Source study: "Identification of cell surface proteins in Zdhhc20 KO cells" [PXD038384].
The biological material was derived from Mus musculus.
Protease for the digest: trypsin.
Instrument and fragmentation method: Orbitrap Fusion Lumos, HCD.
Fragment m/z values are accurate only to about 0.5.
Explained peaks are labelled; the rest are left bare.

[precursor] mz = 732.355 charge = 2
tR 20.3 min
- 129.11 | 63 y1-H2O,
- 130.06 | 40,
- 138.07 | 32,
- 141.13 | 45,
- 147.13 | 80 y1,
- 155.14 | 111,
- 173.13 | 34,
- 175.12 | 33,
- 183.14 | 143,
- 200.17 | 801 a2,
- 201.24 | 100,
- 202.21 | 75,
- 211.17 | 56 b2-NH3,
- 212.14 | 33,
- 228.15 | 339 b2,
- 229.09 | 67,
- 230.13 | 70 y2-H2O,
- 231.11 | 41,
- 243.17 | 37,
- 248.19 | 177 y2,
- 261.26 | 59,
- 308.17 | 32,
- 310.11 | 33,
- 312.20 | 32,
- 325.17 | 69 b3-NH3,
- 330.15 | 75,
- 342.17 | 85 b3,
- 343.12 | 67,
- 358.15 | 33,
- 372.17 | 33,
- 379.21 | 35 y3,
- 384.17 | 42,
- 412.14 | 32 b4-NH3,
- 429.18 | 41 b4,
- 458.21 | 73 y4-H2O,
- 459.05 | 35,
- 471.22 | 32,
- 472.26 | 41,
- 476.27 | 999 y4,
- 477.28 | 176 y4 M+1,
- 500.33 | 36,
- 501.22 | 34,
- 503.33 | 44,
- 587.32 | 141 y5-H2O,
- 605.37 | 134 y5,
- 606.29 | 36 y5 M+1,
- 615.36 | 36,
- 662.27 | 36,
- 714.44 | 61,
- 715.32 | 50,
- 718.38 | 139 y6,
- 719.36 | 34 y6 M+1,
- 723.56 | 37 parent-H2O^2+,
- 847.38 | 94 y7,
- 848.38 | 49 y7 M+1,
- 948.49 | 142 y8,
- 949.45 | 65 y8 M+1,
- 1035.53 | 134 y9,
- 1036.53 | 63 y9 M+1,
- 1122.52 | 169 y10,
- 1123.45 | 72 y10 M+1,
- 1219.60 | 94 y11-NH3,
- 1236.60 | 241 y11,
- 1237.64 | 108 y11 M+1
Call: NLNSSTELEPMTK
Match confidence: 99%
Could also be: none
Elemental formula: C60H102N16O24S
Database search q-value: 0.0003
Protein: V-set and immunoglobulin domain-containing protein 1 (Vsig1, Q9D2J4)
Location: 270-282
Organism: Mus musculus
Order not fixed by the main ion series: N1-L2